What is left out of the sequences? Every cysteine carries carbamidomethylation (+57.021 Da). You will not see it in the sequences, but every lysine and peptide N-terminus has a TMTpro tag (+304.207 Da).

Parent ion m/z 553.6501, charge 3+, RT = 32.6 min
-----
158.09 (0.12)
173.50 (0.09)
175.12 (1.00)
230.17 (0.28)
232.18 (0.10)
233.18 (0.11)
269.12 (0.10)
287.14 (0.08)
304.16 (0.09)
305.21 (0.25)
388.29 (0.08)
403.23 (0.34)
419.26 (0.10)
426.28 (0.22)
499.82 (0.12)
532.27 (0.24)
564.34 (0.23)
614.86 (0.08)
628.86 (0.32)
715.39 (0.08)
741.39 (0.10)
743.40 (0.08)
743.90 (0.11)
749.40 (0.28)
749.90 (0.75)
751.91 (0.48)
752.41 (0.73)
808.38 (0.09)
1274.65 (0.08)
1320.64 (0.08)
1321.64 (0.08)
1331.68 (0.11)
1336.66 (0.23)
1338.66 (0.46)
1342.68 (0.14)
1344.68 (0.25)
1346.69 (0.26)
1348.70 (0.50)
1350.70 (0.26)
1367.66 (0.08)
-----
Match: NKFEEVER
Posterior probability: 99%
Mods: only the fixed ones; Elemental formula: C61[13C]14H121N15[15N]4O22; Precursor error: +0.0 ppm; Backbone bonds with an ion: 7 of 7; Organism: Rattus norvegicus; Precursor neutral mass: 1657.928 Da
Marked peaks: 175.12 [y1]; 403.23 [y3]; 628.86 [b5²⁺]; 305.21 [cleaved tag]; 532.27 [y4]; 564.34 [b4²⁺]; 426.28 [b2²⁺]; 499.82 [b3²⁺]; 158.09 [y1-NH3]; 419.26 [b1]; 304.16 [y2]; 808.38 [y6]; 287.14 [y2-NH3]

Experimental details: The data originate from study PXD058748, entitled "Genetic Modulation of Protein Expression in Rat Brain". The material is from Rattus norvegicus. Recorded for this sample: material: whole brain. Enzyme: trypsin. Acquisition: HCD on Orbitrap Fusion.